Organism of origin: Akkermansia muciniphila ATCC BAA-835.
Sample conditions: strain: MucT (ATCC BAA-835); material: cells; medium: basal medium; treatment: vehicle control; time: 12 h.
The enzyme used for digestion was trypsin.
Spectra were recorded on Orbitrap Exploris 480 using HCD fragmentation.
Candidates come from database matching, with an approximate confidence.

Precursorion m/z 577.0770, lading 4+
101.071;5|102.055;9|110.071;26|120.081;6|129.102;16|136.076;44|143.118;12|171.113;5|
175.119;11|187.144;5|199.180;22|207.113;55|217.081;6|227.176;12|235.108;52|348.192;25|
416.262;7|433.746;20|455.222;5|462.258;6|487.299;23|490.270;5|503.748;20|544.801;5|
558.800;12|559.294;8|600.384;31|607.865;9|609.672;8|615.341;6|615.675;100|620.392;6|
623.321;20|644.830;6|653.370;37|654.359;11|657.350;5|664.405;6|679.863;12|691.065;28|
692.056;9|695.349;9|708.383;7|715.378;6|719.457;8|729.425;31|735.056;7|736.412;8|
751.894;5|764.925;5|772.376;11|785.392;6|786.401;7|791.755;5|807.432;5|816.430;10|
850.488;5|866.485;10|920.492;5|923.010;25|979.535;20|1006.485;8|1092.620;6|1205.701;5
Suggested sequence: AYLLPIRVQGAGAEHEIAAAVR (0.90)
PTMs: none
Chemical formula: C103H169N31O29
Precursor mass error: +3.7 ppm
Intensity explained: 65%
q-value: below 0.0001
Protein: Exodeoxyribonuclease 7 large subunit (xseA, B2UMI1)
Residues: 173-194
Measured neutral mass: 2304.279 Da
Residues the ladder does not order: A1-Y2, P5-E14, A20-V21
Interpreted peaks:
  101.071 immonium Q
  102.055 immonium E
  110.071 immonium H
  136.076 immonium Y
  143.118 internal-AV-CO
  171.113 internal-AV
  175.119 y1
  199.180 internal-LL-CO
  207.113 a2
  227.176 internal-LL
  235.108 b2
  348.192 b3
  416.262 y4
  433.746 y8^2
  487.299 y5
  600.384 y6
  615.675 y18^3
  653.370 y19^3
  654.359 b19^3
  691.065 y20^3
  729.425 y7
  866.485 y8
  923.010 y18^2